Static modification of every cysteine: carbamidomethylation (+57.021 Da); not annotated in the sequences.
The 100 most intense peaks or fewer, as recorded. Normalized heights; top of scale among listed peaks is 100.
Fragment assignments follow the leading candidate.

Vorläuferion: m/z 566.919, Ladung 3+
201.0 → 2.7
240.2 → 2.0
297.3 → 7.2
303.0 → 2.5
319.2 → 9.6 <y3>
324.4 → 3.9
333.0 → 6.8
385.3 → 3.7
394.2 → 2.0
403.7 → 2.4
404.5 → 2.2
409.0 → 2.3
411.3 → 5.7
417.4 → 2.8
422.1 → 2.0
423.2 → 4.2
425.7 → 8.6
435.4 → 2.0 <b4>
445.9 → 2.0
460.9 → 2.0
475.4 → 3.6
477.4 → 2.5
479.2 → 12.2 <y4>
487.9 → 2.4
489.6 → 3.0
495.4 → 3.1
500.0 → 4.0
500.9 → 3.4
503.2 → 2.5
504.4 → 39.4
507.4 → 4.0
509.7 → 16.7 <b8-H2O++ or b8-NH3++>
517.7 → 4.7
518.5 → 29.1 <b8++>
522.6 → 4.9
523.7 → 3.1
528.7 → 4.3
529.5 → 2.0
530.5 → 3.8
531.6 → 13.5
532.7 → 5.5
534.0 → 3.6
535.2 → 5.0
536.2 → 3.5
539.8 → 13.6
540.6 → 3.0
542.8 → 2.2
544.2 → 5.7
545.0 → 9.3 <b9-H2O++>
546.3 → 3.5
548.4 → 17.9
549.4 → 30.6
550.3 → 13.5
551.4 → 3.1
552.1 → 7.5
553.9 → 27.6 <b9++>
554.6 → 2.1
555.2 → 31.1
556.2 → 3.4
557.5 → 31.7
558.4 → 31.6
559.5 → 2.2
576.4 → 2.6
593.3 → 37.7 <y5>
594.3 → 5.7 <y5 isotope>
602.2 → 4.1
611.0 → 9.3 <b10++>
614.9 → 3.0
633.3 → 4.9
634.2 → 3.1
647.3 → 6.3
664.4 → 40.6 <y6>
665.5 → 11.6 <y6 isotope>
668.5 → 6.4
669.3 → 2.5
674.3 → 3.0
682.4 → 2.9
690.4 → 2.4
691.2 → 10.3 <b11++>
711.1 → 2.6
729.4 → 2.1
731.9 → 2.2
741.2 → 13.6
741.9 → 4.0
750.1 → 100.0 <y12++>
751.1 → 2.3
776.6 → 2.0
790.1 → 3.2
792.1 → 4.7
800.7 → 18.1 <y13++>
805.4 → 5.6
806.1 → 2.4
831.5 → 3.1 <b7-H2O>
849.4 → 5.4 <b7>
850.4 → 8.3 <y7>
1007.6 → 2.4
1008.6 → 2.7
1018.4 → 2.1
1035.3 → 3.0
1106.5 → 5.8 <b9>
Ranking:
* VTYAHNYWANCGSR | 0.99
Molecular formula: C74H103N23O22S | Monoisotopic mass: 1697.7369 Da | Backbone bonds with an ion: 8 of 13 | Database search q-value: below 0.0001 | Measured neutral mass: 1697.735 Da | Order taken from the database: Y3-A4, H5-Y7, G12-R14

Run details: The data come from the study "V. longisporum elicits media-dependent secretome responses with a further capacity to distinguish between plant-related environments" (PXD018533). Sample from Verticillium longisporum. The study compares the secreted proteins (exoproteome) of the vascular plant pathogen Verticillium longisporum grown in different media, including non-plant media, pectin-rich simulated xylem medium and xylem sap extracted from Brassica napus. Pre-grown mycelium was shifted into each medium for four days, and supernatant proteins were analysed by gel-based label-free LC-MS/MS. Conditions of this sample: strain: Vl43; material: culture supernatant (exoproteome); medium: simulated xylem medium; time: 4 days in test medium after 4 days pre-culture. Proteins were digested with trypsin. MS/MS on LTQ Orbitrap Velos, fragmentation by CID. Fragment tolerance: 0.5 m/z.